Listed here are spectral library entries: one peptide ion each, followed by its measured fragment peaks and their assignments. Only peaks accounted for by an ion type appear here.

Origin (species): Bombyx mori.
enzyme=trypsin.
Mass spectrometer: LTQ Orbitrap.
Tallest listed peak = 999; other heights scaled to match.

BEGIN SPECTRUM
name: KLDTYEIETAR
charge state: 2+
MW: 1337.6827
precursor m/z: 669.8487
mz: 242.185 | ab: 42 | label: b2; mz: 340.185 | ab: 74 | label: b3-NH3; mz: 347.202 | ab: 146 | label: y3; mz: 357.211 | ab: 150 | label: b3; mz: 440.248 | ab: 83 | label: b4-H2O;
mz: 476.243 | ab: 206 | label: y4; mz: 589.327 | ab: 432 | label: y5; mz: 603.312 | ab: 54 | label: b5-H2O; mz: 621.320 | ab: 81 | label: b5; mz: 700.360 | ab: 69 | label: y6-H2O;
mz: 718.369 | ab: 508 | label: y6; mz: 750.364 | ab: 90 | label: b6; mz: 863.450 | ab: 75 | label: b7; mz: 881.432 | ab: 545 | label: y7; mz: 964.471 | ab: 46 | label: y8-H2O;
mz: 974.487 | ab: 43 | label: b8-H2O; mz: 982.480 | ab: 675 | label: y8; mz: 992.485 | ab: 112 | label: b8; mz: 1079.502 | ab: 97 | label: y9-H2O; mz: 1097.506 | ab: 999 | label: y9;
mz: 1164.568 | ab: 41 | label: b10; mz: 1192.581 | ab: 110 | label: y10-H2O; mz: 1210.591 | ab: 675 | label: y10
END SPECTRUM
Reliability: very strong, 99%